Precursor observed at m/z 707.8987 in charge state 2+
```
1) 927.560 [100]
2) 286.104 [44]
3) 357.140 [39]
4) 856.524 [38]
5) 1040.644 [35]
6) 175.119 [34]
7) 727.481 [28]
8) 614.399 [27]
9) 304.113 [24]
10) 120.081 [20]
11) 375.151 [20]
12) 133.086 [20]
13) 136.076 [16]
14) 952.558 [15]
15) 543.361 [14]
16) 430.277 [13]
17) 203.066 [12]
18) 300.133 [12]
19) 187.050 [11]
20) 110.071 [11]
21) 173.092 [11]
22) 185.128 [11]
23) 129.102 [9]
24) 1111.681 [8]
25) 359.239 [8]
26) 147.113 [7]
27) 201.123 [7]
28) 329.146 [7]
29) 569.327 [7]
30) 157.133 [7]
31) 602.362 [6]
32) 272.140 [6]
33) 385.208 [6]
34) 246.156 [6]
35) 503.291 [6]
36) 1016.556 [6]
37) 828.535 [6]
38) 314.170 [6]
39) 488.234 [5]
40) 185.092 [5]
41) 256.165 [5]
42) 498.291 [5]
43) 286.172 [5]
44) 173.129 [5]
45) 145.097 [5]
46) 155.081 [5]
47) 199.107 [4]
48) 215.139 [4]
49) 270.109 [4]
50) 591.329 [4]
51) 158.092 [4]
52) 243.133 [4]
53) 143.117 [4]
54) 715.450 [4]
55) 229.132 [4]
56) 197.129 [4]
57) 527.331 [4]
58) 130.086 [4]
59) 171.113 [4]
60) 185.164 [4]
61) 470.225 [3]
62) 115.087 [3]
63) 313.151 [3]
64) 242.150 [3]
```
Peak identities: 175.119 (y1 +R), 246.156 (y2 +A), 359.239 (y3 +L), 430.277 (y4 +A), 543.361 (y5 +L), 614.399 (y6 +A), 727.481 (y7 +L), 856.524 (y8 +E), 927.560 (y9 +A), 1040.644 (y10 +I), 1111.681 (y11 +A), 203.066 (b2 +SD), 304.113 (b3 +T), 375.151 (b4 +A), 488.234 (b5 +I), 158.092 (y1-17), 229.132 (y2-17), 286.104 (b3-18), 357.140 (b4-18), 470.225 (b5-18), 145.097 (int. TA-28), 155.081 (int. TA-18), 157.133 (int. AI-28), 173.092 (int. TA), 185.128 (int. AI), 215.139 (int. EL-28), 243.133 (int. EL), 256.165 (int. AIA), 314.170 (int. IAE), 385.208 (int. AIAE)
Likeliest peptide: SDTAIAELALALAR
P(correct): 99%
Precursor error: +0.1 ppm | Share of listed intensity explained: 69% | Order taken from the database: S1-D2

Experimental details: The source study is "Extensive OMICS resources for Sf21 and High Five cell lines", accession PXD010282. Species in the dataset: Spodoptera frugiperda and Trichoplusia ni. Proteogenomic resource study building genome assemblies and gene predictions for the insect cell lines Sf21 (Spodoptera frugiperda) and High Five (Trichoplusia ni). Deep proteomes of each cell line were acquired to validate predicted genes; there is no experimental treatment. Conditions of this sample: strain: Sf21; material: cells; extract: tryptic peptides, high pH reversed-phase prefractionated; method: MaxQuant Andromeda peak list, HCD FTMS. The sample was digested using trypsin. The peak lists were processed by MaxQuant, which moves fragments of known charge to their 1+ m/z.